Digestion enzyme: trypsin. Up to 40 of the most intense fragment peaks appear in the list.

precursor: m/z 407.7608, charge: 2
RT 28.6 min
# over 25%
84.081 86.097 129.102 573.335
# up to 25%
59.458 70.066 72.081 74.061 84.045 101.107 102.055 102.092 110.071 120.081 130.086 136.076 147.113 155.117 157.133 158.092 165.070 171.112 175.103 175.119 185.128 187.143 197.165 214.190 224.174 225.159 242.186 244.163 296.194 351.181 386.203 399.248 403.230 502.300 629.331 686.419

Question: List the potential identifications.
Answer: KIAVLDR
Chance of being right: 90%

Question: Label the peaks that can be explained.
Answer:
* 72.08 = Imm-V
* 84.08 = Imm-K-NH3
* 86.10 = Imm-L/I
* 101.11 = a1+
* 157.13 = internal IA-CO
* 158.09 = y1-NH3+
* 171.11 = internal AV
* 175.12 = y1+
* 185.13 = internal IA
* 214.19 = a2+
* 224.17 = b2-H2O+
* 225.16 = b2-NH3+
* 242.19 = b2+
* 296.19 = b3-NH3+
* 386.20 = y3-NH3+
* 399.25 = precursor-NH3++
* 403.23 = y3+
* 502.30 = y4+
* 573.34 = y5+
* 686.42 = y6+